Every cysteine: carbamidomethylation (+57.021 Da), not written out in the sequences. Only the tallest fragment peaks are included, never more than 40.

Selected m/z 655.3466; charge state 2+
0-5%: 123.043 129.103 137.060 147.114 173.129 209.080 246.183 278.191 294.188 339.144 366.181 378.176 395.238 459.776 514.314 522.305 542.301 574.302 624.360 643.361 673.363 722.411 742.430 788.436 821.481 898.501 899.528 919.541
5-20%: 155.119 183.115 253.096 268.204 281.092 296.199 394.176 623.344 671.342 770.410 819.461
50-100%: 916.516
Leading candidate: S(ph)LIPPVTFEVK
Posterior probability: 99%
Alternatives: n/a
Modifications: phosphorylation on S1 | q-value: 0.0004 | From protein: Phosphatidylinositol 3,4,5-trisphosphate 5-phosphatase 1 (Inpp5d, Q9ES52)
Assignments: y1 = 147.114 | y2 = 246.183 | y5 = 623.344 | y6 = 722.411 | y7 = 819.461 | y8 = 916.516 | b2 = 281.092 | b3 = 394.176 | y1-18 = 129.103 | y8-18 = 898.501 | b2-98 = 183.115 | b3-98 = 296.199 | a2 = 253.096 | a3 = 366.181 | internal-PPVTF = 542.301 | internal-PPVTFE = 671.342 | internal-PVTFEV = 673.363

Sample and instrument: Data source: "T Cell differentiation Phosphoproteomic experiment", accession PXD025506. Sample species: Mus musculus. The sample: strain: D10.G4.1 T cell line; material: CD4+ T cells; time: 10 min; medium: RPMI 1640 with 10% fetal bovine serum and IL-2; extract: Fe-NTA phosphopeptide enrichment of tryptic digest. Digestion of the proteins employed trypsin. Instrument | Q Exactive HF.